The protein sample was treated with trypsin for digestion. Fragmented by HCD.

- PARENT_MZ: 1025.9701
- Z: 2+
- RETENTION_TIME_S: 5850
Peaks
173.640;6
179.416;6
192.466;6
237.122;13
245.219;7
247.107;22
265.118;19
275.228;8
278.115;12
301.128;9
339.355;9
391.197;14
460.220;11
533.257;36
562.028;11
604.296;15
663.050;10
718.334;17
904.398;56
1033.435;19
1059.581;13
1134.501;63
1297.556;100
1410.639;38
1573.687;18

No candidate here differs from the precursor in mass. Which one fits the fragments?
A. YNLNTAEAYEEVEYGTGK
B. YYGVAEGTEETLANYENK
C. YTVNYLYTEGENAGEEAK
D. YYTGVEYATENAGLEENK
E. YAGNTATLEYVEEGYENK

Best fit: C
Matched b and y ions stand at 2 for A, 0 for B, 10 for C, 0 for D and 0 for E.

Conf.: 99%
What each peak is:
* 237.12 = a2
* 247.11 = b2-H2O
* 265.12 = b2
* 278.12 = int(NY)
* 391.20 = int(NYL)
* 460.22 = b4-H2O
* 533.26 = y5
* 604.30 = y6
* 718.33 = y7
* 904.40 = y9
* 1033.44 = y10
* 1134.50 = y11
* 1297.56 = y12
* 1410.64 = y13
* 1573.69 = y14